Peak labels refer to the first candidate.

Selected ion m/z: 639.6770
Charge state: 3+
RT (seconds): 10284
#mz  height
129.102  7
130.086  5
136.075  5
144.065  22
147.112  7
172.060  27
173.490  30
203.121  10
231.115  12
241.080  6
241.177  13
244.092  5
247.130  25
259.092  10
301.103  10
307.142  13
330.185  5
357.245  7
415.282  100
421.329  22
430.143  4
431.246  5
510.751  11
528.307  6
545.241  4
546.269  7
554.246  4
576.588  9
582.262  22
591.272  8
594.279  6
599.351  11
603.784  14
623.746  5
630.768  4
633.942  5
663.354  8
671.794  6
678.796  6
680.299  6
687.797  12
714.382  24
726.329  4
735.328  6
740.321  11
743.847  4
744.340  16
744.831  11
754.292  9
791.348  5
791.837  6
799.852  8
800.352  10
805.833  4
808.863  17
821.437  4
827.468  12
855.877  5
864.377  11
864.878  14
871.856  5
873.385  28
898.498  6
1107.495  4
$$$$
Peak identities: 147.11 y1 +K; 357.25 y3 +PL; 528.31 y5 +GN; 599.35 y6 +A; 714.38 y7 +D; 827.47 y8 +I; 898.50 y9 +A; 231.12 b2 +MV; 330.19 b3 +V; 663.35 b6 +LGY; 129.10 y1-H2O; 130.09 y1-NH3; 203.12 a2; 136.08 immonium Y
Candidates, best first:
#1 MVVLGYINEAIDAGNPLK (secure)
Modifications: none; Share of listed intensity explained: 17%; Backbone bonds with an ion: 10 of 17; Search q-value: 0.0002; From protein: Ras GTPase-activating-like protein IQGAP2 (Iqgap2, Q3UQ44); Position in protein: 454-471; Organism: Mus musculus; Residues whose order the peaks leave open: M1-V2, L4-Y6, I7-E9, G14-N15, P16-L17

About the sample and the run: Source species: Mus musculus. Cells lysed in 4% sodium deoxycholate, reduced with DTT, alkylated with iodoacetamide, trypsin digested overnight, SDC removed by TFA precipitation, desalted on Oasis HLB µElution plate; LC-MS/MS on Orbitrap Fusion Lumos. Digestion: trypsin. The instrument was Orbitrap Fusion Lumos, and the fragmentation method was HCD.